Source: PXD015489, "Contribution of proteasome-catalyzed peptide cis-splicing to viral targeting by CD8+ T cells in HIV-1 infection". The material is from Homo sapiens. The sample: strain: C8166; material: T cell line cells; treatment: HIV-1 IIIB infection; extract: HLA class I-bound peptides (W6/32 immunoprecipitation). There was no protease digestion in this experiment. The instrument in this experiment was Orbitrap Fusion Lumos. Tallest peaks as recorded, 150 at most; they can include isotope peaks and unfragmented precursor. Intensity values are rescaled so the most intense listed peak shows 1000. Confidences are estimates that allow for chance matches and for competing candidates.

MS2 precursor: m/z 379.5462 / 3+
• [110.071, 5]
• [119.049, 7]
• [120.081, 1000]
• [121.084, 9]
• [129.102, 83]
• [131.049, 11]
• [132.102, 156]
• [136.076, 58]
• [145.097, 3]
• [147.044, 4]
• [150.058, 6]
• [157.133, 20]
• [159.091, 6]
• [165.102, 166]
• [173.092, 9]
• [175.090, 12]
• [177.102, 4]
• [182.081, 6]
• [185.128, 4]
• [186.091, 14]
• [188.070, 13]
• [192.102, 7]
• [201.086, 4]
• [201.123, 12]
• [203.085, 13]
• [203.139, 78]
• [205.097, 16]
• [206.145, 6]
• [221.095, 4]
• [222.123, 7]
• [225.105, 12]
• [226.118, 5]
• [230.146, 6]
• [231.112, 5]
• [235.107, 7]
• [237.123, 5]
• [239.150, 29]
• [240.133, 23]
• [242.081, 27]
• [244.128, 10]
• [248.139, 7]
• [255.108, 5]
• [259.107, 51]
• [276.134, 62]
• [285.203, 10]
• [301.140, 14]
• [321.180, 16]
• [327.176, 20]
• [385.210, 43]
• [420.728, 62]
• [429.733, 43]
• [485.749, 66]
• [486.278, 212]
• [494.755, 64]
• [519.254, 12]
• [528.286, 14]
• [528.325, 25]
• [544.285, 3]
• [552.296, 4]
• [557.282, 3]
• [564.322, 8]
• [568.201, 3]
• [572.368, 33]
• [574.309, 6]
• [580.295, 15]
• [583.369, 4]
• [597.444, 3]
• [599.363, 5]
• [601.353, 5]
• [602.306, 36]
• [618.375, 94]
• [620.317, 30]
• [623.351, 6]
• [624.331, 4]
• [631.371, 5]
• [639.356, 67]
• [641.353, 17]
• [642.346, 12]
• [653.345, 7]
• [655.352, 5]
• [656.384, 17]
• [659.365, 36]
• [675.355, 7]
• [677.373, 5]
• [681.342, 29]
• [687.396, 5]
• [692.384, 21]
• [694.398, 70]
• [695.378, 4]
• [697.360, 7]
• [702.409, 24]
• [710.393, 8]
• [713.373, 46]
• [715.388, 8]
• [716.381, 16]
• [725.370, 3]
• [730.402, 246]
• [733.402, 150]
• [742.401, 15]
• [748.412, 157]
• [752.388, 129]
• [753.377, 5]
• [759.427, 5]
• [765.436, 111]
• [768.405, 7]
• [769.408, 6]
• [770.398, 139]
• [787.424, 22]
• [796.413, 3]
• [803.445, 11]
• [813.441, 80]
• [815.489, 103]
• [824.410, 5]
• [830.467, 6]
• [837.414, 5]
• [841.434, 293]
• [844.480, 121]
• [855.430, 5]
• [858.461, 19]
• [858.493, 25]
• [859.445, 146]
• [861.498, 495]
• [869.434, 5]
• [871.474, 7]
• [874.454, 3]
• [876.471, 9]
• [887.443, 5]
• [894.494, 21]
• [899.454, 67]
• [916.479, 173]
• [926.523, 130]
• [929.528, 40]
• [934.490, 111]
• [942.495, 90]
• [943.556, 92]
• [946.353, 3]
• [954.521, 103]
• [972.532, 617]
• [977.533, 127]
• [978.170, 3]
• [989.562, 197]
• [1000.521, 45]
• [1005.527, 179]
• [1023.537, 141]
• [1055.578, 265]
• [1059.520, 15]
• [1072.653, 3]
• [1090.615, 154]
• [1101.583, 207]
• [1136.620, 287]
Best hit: FQKDRKMAL (99%)
PTMs: none | Calculated monoisotopic mass: 1135.6172 Da | Mass error: -0.4 ppm | Share of listed intensity explained: 48% | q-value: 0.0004 | Measured neutral mass: 1135.617 Da
Fragment annotation:
120.08 → imm(F)
121.08 → imm(F) M+1
132.10 → y1
175.09 → MA-CO internal
185.13 → y2-H2O
203.09 → MA internal
203.14 → y2
244.13 → KD internal
248.14 → a2
259.11 → b2-NH3
276.13 → b2
285.20 → RK internal
486.28 → y8-H2O²⁺
494.76 → b8-NH3²⁺
519.25 → b4
528.29 → QKDR internal
528.33 → KDRK internal
601.35 → y5-NH3
618.38 → y5
675.36 → b5
715.39 → y6-H2O
716.38 → y6-NH3
733.40 → y6
803.45 → b6
861.50 → y7
916.48 → b7-H2O
934.49 → b7
972.53 → y8-NH3
977.53 → a8
989.56 → y8
1005.53 → b8
1136.62 → parent